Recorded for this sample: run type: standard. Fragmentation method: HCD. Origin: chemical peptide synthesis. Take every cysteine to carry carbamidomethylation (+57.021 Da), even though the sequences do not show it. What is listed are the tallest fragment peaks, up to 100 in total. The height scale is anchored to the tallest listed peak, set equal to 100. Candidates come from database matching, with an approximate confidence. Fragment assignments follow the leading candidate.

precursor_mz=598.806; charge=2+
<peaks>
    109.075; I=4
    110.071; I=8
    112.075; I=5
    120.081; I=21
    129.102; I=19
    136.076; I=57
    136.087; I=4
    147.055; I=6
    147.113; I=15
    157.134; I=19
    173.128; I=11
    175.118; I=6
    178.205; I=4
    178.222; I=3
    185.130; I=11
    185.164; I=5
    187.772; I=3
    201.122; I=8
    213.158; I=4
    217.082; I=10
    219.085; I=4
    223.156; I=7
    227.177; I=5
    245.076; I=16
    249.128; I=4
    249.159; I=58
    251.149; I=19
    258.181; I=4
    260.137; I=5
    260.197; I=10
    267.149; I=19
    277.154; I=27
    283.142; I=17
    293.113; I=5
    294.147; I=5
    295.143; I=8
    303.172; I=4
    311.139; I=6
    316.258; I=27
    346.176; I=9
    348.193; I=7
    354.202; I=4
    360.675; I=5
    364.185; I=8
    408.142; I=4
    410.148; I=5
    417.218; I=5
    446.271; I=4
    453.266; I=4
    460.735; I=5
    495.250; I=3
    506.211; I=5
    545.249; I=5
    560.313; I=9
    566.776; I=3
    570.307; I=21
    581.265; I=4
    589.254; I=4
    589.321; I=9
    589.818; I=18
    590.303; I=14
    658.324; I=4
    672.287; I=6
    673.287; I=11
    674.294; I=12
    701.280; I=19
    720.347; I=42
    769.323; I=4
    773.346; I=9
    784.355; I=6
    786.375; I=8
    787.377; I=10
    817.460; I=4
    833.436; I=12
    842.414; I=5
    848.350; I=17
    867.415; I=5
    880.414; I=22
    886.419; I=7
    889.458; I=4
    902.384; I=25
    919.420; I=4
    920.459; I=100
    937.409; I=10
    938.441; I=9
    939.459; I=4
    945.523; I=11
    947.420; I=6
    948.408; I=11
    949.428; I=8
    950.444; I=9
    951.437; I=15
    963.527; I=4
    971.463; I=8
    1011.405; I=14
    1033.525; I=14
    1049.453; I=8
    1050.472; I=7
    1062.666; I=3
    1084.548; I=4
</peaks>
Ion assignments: {"175.118": "y1", "446.271": "y4", "560.313": "y5", "720.347": "y6", "360.675": "y6++", "417.218": "y7++", "920.459": "y8", "460.735": "y8++", "277.154": "b2", "364.185": "b3", "346.176": "b3-H2O", "249.159": "a2", "136.076": "immonium Y"}
Putative peptide: YLSICNTGIR
Match probability: 99%
Modified residues: only the fixed ones
Chemical formula: C51H85N15O16S
Calculated mass: 1195.6019 Da
Bond coverage: 6 of 9
Measured neutral mass: 1195.597 Da
Residues whose order the peaks leave open: Y1-L2, T7-I9